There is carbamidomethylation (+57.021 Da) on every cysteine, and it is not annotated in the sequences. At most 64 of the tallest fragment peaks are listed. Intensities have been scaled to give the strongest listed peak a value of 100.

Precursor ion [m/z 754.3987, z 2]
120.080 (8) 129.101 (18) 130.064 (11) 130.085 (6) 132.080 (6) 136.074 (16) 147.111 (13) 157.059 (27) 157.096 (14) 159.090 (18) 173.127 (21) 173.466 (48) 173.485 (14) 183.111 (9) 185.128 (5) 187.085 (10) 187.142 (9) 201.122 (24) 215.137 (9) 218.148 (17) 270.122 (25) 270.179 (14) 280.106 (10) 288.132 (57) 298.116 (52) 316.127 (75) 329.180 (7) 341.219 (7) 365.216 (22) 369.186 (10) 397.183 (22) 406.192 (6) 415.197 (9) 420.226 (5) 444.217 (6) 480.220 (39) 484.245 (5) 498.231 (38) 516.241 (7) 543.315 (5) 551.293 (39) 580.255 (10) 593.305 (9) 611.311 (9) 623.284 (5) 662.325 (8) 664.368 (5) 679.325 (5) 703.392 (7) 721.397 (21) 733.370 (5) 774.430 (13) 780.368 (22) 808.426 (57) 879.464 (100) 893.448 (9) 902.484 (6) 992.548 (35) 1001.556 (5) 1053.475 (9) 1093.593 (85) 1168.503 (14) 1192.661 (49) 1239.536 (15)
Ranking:
1) EWVTLASGIWFAK - very high
Mods: none | Elemental formula: C74H106N16O18 | Calculated mass: 1506.7871 Da | Error: -2.8 ppm | Explained intensity: 64% | Cleavages seen: 10 of 12 | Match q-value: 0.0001 | Source protein: Carboxypeptidase A1 (ROHU_007429, A0A498NX28) | Location: 148-160 | Measured neutral mass: 1506.783 Da | Order not fixed by the main ion series: E1-W2, G8-I9
Labelled peaks:
120.080 (8)(Imm-F) 129.101 (18)(y1-H2O) 130.064 (11)(?) 130.085 (6)(y1-NH3) 132.080 (6)(?) 136.074 (16)(?) 147.111 (13)(y1) 157.059 (27)(?) 157.096 (14)(?) 159.090 (18)(Imm-W) 173.127 (21)(?) 173.466 (48)(?) 173.485 (14)(?) 183.111 (9)(?) 185.128 (5)(int LA) 187.085 (10)(?) 187.142 (9)(int TL-CO) 201.122 (24)(y2-NH3) 215.137 (9)(int TL) 218.148 (17)(y2) 270.122 (25)(?) 270.179 (14)(?) 280.106 (10)(?) 288.132 (57)(a2) 298.116 (52)(b2-H2O) 316.127 (75)(b2) 329.180 (7)(int LASG) 341.219 (7)(?) 365.216 (22)(y3) 369.186 (10)(?) 397.183 (22)(b3-H2O) 406.192 (6)(?) 415.197 (9)(b3) 420.226 (5)(?) 444.217 (6)(int SGIW) 480.220 (39)(?) 484.245 (5)(?) 498.231 (38)(b4-H2O) 516.241 (7)(b4) 543.315 (5)(?) 551.293 (39)(y4) 580.255 (10)(?) 593.305 (9)(?) 611.311 (9)(b5-H2O) 623.284 (5)(?) 662.325 (8)(?) 664.368 (5)(?) 679.325 (5)(?) 703.392 (7)(?) 721.397 (21)(y6) 733.370 (5)(?) 774.430 (13)(?) 780.368 (22)(?) 808.426 (57)(y7) 879.464 (100)(y8) 893.448 (9)(?) 902.484 (6)(?) 992.548 (35)(y9) 1001.556 (5)(?) 1053.475 (9)(?) 1093.593 (85)(y10) 1168.503 (14)(?) 1192.661 (49)(y11) 1239.536 (15)(?)
Probably mixed in: SINPDEAVAYGAAVQAAILSGDK/3 at m/z 754.05, with y4 406.19, y7 703.39, y8 774.43, y9 902.48, y10 1001.56

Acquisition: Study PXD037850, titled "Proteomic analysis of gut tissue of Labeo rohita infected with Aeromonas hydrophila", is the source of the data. Biological source: Labeo rohita. Recorded for this sample: material: intestine tissue; treatment: vehicle (PBS injection); time: 48 hours post infection. Cleavage enzyme: trypsin. MS2 spectra: HCD, acquired on Orbitrap Fusion.